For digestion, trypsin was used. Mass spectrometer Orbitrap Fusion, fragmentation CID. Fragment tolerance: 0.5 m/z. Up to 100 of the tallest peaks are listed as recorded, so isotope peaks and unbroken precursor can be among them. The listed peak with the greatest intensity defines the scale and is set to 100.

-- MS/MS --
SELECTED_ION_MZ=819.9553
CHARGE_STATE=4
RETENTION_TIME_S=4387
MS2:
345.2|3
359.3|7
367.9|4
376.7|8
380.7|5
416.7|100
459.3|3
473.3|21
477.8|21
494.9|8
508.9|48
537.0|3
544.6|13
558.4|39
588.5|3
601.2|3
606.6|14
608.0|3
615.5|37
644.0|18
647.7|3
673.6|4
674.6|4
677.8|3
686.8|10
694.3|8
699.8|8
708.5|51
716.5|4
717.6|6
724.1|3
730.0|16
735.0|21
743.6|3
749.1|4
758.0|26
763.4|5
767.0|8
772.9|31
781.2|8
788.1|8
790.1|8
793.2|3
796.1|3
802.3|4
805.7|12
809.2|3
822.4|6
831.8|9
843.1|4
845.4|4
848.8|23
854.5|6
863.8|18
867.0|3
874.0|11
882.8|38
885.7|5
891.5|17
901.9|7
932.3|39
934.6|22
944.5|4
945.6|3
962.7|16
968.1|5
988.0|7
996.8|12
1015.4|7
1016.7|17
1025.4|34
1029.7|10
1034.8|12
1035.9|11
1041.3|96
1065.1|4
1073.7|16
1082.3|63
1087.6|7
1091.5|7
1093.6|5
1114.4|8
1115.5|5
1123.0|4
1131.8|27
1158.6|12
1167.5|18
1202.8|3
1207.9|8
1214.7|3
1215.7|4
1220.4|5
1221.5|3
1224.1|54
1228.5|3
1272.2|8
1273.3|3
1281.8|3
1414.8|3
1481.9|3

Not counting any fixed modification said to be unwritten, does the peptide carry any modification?
Yes, a TMT 6/10/11-plex tag on the N-terminus, a TMT 6/10/11-plex tag on K1, a TMT 6/10/11-plex tag on K13 and a TMT 6/10/11-plex tag on K21.

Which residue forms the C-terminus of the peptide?
Lysine (K).

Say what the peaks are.
962.7: y6+, 1091.5: y7+ +E, 882.8: y11++, 932.3: y12++ +V, 996.8: y13++ +E, 1025.4: y14++ +G, 1082.3: y15++ +N, 1131.8: y16++ +V, 1167.5: y17++ +A, 1224.1: y18++ +I, 416.7: b3++ +(+229.16)-K(+229.16)ED, 1414.8: b9+, 1093.6: b14++, 1207.9: b16++ +EV, 805.7: b16+++, 459.3: y2-H2O+, 891.5: b18+++ or y20-H2O+++

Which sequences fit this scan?
(+229.16)-K(+229.16)EDIAVNGEVEGK(+229.16)EEVEQETK(+229.16) [99%]

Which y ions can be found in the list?
y6, y7, y11, y12, y13, y14, y15, y16, y17 and y18.